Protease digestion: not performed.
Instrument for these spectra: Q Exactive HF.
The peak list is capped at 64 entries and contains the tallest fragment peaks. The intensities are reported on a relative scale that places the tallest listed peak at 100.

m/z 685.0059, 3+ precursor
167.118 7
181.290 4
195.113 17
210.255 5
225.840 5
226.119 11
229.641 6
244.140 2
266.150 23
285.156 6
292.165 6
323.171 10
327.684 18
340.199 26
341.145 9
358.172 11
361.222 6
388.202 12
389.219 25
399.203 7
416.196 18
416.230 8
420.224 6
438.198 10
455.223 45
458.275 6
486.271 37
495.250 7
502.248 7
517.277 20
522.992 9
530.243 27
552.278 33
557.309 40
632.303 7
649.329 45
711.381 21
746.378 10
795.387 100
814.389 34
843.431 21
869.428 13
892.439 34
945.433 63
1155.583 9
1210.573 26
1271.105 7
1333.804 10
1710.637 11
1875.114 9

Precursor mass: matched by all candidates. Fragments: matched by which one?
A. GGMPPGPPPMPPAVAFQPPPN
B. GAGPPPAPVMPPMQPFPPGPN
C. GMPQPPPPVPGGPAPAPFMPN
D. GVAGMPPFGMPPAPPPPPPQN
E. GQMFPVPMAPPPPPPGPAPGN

Answer D: GVAGMPPFGMPPAPPPPPPQN.

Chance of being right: 0.99
Peak annotations: 945.43 is b10+ | 455.22 is y4+ | 649.33 is y6+ | 557.31 is int PPAPPP | 486.27 is int PPPPP | 814.39 is b9+ | 552.28 is y5+ | 530.24 is int PPFGM | 1210.57 is b13+ | 389.22 is int PPPP | 266.15 is int PPA | 843.43 is y8+ | 517.28 is int PPPPQ | 416.20 is b5+ | 388.20 is a5+ | 358.17 is y3+ | 323.17 is int PPQ | 438.20 is y4-NH3+ | 746.38 is y7+ | 341.15 is y3-NH3+ | 632.30 is y6-NH3+ | 399.20 is int PPFG | 420.22 is int PPPQ | 292.17 is int PPP | 285.16 is b4+